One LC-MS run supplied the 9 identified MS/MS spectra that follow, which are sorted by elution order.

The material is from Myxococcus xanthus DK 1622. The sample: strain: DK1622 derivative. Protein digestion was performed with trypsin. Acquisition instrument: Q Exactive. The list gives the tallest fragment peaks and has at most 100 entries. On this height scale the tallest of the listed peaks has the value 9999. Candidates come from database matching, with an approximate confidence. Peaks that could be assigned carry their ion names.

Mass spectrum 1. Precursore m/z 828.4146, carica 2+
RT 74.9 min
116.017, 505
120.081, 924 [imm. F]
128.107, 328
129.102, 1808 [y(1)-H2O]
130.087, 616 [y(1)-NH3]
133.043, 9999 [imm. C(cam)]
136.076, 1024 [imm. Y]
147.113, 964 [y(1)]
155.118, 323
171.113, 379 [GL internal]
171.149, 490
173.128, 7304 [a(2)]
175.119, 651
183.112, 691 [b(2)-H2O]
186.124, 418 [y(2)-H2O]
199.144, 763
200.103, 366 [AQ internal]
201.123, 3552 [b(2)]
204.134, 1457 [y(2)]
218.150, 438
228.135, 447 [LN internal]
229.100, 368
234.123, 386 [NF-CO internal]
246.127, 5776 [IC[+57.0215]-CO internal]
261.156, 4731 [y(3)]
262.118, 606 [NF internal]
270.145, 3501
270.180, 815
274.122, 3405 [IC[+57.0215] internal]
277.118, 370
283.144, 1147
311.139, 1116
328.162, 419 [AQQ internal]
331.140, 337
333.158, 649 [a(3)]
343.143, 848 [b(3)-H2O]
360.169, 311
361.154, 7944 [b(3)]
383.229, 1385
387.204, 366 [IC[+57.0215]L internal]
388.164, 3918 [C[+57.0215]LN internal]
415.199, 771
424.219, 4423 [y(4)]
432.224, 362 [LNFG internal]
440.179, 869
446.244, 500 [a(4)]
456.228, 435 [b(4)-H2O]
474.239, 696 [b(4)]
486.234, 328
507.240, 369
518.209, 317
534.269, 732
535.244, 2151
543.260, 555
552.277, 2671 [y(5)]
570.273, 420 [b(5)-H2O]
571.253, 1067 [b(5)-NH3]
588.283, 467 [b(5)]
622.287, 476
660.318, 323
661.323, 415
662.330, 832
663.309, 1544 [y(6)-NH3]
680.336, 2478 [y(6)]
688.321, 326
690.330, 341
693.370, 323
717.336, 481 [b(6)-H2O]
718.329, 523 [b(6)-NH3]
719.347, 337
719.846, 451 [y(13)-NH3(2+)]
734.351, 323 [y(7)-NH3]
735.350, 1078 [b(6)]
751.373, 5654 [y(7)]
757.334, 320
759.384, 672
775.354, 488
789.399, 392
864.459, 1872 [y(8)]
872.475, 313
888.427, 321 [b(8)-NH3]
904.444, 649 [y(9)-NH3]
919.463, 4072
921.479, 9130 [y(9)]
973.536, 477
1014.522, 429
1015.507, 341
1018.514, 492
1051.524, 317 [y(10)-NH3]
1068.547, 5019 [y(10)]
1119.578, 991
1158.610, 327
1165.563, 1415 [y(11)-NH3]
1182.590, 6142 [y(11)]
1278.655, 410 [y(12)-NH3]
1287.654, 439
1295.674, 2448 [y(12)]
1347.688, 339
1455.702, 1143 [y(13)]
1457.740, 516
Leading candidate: SIC[+57.0215]LNFGLAQQYGGK
Confidence: 99%
Elemental formula: C73H114N20O22S | Precursor error: +0.6 ppm | Explained intensity: 77% | Protein: Glutamine--tRNA ligase (glnS, Q1D9U0) | Protein positions: 49-63 | Protein's organism: Myxococcus xanthus

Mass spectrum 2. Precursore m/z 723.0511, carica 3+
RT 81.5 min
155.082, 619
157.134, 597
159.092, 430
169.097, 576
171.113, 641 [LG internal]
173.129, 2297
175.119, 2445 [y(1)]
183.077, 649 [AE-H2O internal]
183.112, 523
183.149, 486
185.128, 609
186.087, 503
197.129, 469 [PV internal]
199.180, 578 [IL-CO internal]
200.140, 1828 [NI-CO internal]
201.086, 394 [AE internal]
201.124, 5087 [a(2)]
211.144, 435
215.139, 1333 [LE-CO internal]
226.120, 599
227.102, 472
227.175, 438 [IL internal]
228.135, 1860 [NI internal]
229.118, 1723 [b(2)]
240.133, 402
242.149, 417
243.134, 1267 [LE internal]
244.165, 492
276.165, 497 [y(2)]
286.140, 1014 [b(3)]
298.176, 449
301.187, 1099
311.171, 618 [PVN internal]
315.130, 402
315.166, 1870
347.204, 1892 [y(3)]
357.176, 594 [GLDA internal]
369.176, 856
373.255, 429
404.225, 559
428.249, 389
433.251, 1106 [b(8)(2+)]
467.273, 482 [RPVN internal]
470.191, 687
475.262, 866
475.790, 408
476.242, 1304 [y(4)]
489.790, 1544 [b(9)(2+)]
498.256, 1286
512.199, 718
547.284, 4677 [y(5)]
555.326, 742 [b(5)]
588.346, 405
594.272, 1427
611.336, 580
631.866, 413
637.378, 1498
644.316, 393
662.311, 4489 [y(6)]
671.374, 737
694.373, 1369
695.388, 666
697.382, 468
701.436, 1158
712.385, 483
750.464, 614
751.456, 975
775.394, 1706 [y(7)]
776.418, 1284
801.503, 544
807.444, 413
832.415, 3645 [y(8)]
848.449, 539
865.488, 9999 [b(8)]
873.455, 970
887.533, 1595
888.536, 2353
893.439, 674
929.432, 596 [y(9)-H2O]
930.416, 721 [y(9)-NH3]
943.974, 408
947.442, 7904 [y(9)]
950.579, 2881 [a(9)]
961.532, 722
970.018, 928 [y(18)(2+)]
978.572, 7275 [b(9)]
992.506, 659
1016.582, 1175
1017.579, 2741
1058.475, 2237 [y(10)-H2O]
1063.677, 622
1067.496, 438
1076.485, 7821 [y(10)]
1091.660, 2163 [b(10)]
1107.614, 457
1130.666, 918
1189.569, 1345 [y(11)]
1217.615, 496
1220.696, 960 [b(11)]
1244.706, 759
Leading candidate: DLGIRPVNILEDGLDAEATR
Confidence: 99%
Elemental formula: C92H155N27O33 | Precursor error: +1.6 ppm | Explained intensity: 64% | Protein: nicotinate phosphoribosyltransferase (MXAN_5575, Q1D0V9) | Protein positions: 318-337 | Protein's organism: Myxococcus xanthus
Probably co-isolated: SINLESVSQIVVR [z=2] - b(3) = 315.166; y(3) = 373.255; b(4) = 428.249; y(8) = 887.533

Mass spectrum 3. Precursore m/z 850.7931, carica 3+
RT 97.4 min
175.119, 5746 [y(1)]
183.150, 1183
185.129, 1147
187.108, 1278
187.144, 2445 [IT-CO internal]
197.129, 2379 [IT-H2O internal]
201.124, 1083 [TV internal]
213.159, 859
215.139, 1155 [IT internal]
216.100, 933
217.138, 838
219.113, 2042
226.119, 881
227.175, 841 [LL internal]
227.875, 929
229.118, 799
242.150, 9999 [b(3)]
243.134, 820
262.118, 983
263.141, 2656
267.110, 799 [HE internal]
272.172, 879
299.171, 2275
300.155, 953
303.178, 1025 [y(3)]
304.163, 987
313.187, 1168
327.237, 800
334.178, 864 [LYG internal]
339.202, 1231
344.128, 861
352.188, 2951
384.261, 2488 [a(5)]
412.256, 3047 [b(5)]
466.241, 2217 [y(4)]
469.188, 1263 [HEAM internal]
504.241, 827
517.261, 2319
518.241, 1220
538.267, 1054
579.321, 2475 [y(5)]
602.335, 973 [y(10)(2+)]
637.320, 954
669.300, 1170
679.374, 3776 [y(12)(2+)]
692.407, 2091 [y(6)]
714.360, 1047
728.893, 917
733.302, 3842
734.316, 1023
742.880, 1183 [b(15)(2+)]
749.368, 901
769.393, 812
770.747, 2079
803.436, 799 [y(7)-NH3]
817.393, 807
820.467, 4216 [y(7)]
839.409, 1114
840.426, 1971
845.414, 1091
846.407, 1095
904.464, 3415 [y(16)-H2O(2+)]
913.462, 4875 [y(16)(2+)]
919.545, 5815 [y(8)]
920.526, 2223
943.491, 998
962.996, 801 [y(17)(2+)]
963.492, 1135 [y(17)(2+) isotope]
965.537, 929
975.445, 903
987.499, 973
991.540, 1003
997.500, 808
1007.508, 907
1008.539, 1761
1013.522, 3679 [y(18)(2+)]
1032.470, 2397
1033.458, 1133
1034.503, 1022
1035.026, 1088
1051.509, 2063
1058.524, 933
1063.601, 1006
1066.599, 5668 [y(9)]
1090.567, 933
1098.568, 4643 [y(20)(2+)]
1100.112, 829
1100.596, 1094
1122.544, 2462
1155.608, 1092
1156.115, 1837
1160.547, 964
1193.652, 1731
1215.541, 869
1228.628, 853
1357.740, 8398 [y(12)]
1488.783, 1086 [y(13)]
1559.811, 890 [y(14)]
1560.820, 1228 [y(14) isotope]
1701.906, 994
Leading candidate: AGLLGITVHEAMPGHFVQLLYGAR
Confidence: 99%
Elemental formula: C117H184N32O30S | Precursor error: -0.1 ppm | Explained intensity: 52% | Protein: Lipoprotein (MXAN_0186, Q1DFV4) | Protein positions: 462-485 | Protein's organism: Myxococcus xanthus

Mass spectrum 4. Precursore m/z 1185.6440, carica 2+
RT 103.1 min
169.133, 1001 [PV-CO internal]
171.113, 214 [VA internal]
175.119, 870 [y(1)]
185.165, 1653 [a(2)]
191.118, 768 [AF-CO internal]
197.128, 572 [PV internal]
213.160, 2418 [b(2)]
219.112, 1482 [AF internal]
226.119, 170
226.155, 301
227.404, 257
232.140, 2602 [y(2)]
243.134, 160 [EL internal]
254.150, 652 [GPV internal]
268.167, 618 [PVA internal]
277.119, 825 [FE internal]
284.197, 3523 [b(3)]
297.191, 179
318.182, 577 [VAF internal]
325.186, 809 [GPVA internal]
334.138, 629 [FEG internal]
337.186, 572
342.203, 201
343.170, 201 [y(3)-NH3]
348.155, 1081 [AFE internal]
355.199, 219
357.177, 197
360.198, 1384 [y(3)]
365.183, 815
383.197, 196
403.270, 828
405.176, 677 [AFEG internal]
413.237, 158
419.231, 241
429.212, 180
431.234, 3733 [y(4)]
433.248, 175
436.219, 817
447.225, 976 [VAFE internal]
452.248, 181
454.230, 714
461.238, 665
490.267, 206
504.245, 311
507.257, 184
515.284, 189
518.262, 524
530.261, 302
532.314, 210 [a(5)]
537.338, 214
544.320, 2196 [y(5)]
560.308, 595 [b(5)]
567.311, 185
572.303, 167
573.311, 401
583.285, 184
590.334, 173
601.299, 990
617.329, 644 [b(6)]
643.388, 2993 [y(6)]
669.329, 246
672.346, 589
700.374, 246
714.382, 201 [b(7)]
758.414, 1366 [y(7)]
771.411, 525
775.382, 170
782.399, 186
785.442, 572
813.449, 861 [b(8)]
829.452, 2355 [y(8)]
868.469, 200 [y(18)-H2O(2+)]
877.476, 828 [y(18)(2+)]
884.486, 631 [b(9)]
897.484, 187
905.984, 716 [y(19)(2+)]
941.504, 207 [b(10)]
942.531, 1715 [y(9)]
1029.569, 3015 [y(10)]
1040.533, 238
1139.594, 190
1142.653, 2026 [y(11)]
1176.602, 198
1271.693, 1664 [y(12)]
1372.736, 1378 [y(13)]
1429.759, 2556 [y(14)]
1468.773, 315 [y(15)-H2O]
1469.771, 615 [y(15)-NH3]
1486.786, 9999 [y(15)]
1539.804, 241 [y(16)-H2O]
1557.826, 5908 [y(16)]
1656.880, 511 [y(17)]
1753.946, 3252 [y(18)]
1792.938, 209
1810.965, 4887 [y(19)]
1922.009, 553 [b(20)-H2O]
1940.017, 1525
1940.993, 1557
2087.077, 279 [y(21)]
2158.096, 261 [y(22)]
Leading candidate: IVAFEGPVAGGTELSLADVIAQGR
Confidence: 90%
Elemental formula: C105H172N28O34 | Precursor error: +6.1 ppm | Explained intensity: 82% | Protein: Long-chain-fatty-acid--CoA ligase (MXAN_2959, Q1D855) | Protein positions: 152-175 | Protein's organism: Myxococcus xanthus

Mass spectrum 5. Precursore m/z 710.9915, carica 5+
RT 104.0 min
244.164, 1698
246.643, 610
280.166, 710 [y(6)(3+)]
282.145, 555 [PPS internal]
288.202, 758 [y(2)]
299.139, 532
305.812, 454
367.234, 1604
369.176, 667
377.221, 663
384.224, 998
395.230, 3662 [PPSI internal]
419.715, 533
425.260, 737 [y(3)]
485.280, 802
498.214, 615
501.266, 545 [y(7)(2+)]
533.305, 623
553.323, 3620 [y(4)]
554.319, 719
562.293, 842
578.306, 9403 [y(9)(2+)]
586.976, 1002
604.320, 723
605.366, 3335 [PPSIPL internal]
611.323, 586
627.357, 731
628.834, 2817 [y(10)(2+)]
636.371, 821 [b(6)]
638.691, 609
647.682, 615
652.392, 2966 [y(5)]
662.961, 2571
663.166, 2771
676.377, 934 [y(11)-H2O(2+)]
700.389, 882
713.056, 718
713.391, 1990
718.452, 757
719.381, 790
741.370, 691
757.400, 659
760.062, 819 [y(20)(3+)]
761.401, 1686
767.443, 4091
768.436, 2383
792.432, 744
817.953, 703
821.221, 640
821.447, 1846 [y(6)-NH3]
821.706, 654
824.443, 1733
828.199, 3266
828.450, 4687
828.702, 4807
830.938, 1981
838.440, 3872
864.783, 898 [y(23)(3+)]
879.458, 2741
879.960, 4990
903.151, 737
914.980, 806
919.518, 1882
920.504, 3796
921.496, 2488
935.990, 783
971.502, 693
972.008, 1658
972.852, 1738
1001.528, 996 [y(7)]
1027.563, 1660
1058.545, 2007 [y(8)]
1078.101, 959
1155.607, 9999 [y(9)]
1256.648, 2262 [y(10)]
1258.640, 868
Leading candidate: LQPPSIPLISNLSGHEAGKEILTPGYWVQHLR
Confidence: 90%
Elemental formula: C163H256N44O45 | Precursor error: +3.2 ppm | Explained intensity: 37% | Protein: Polyketide synthase (MXAN_4292, Q1D4F6) | Protein positions: 780-811 | Protein's organism: Myxococcus xanthus

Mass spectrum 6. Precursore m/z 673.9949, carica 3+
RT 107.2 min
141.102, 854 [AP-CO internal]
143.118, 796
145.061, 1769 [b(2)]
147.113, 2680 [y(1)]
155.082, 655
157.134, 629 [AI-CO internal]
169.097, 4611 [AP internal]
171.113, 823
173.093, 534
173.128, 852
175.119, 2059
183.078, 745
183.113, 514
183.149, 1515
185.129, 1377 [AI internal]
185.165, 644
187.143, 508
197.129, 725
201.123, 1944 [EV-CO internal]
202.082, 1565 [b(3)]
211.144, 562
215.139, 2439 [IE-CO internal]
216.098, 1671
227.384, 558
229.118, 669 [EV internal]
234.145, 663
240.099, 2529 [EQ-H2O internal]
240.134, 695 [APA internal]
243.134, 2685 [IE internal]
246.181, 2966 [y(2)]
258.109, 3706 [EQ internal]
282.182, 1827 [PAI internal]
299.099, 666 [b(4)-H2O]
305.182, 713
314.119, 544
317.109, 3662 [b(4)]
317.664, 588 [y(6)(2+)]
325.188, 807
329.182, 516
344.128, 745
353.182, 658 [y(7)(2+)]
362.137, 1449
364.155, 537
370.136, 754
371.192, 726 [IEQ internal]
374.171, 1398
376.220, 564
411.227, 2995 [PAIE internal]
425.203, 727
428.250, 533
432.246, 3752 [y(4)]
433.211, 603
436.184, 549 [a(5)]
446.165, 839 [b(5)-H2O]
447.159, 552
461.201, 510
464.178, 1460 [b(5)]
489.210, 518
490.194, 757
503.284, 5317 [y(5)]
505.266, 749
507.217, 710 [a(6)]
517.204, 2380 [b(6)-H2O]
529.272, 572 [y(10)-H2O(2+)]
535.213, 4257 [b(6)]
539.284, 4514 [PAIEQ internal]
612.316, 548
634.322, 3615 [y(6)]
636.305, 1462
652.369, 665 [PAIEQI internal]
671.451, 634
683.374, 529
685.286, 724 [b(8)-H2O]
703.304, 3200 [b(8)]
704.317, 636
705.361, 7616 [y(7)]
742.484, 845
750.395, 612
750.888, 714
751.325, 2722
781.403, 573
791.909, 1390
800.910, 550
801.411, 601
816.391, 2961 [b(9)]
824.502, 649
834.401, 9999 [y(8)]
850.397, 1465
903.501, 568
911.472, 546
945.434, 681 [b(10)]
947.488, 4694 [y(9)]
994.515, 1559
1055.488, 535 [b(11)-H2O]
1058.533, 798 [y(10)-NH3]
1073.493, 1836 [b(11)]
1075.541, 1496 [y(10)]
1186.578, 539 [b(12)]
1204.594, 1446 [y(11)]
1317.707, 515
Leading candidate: SGGDFAPAIEQIEAMAGEVK
Confidence: 99%
Elemental formula: C87H138N22O31S | Precursor error: +0.5 ppm | Explained intensity: 71% | Protein: Adventurous gliding motility protein AgmK (agmK, Q1D2V1) | Protein positions: 44-63 | Protein's organism: Myxococcus xanthus

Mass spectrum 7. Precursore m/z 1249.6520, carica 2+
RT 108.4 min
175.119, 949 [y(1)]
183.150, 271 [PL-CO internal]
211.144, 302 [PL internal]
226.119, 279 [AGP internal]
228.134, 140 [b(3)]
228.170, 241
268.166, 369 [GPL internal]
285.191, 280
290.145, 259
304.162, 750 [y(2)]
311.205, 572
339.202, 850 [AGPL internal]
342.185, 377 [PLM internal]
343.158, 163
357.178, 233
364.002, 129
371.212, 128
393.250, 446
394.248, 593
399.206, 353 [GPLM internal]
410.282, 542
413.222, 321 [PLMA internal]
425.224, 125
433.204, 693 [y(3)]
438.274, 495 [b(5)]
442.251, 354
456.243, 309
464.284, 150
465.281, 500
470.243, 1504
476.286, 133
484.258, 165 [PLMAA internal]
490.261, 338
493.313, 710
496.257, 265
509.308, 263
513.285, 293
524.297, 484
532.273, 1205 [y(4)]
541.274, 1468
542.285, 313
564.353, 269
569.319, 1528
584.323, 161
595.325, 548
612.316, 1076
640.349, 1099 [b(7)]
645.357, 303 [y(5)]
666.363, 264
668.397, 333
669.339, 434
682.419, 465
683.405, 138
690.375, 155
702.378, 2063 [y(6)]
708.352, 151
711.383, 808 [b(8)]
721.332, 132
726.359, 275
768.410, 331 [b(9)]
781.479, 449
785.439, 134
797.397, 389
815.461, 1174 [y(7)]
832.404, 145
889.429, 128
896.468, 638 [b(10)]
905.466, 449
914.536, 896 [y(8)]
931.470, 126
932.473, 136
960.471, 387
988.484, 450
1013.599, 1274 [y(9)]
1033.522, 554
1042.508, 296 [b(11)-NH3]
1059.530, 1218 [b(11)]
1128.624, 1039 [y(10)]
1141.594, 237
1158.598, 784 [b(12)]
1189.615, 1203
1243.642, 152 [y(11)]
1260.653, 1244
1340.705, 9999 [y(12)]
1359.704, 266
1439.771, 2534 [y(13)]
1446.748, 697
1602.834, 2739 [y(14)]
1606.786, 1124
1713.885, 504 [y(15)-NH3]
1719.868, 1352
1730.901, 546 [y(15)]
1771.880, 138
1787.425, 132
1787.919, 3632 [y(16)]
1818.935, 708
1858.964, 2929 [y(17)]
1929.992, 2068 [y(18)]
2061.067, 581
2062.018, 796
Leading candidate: VAGPLMAAGQYVPDDVVIGIVEER
Confidence: 99%
Elemental formula: C111H180N28O35S | Precursor error: +0.3 ppm | Explained intensity: 61% | Protein: Adenylate kinase (adk, Q1D754) | Protein positions: 48-71 | Protein's organism: Myxococcus xanthus

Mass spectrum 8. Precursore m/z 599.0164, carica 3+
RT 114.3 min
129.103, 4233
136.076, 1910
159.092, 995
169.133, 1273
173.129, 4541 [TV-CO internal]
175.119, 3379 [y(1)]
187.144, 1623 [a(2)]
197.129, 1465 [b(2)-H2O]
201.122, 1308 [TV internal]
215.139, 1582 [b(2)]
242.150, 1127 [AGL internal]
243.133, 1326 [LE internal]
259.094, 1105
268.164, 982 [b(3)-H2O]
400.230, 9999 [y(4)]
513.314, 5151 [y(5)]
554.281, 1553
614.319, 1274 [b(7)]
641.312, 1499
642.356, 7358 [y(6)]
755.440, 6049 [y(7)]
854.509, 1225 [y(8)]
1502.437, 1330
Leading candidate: LTAAEAGLLTVLELPAGR
Confidence: 90%
Elemental formula: C80H139N21O25 | Precursor error: +1.3 ppm | Explained intensity: 78% | Protein: Uncharacterized protein (MXAN_4674, Q1D3D3) | Protein positions: 308-325 | Protein's organism: Myxococcus xanthus

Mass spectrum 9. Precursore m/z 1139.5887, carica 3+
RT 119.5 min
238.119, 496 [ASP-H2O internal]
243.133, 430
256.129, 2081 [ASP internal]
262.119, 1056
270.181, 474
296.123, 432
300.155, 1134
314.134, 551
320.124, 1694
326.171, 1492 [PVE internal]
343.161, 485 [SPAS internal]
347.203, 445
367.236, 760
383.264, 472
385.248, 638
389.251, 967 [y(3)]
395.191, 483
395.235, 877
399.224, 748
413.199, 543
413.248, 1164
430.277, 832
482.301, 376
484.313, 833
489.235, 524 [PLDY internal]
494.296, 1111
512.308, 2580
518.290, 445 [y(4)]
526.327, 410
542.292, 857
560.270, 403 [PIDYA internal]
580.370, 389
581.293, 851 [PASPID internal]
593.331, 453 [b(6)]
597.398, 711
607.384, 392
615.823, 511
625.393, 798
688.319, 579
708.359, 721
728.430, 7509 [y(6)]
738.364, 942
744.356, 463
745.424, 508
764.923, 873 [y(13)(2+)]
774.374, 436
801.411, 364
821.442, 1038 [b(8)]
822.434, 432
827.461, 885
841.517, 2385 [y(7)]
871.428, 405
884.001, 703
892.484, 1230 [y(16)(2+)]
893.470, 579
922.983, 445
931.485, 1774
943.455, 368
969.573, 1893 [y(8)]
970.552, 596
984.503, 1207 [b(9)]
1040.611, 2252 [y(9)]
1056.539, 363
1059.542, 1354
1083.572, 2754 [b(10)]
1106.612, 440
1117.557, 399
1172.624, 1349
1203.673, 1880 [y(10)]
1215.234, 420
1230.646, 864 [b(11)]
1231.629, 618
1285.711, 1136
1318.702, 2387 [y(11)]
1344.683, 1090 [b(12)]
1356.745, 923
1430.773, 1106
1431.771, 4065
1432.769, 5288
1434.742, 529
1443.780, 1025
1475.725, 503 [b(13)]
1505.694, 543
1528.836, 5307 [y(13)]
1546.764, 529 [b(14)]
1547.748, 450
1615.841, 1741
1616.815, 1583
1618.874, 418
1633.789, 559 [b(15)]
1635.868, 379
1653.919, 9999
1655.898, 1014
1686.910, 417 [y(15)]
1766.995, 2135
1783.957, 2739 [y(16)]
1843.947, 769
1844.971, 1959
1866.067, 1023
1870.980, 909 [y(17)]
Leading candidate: IPVEGPLDYVFNMASPASPIDYAQLPLETLR
Confidence: 98%
Elemental formula: C157H242N36O47S | Precursor error: +2.0 ppm | Explained intensity: 39% | Protein: NAD-dependent epimerase/dehydratase family protein (MXAN_3506, Q1D6M3) | Protein positions: 65-95 | Protein's organism: Myxococcus xanthus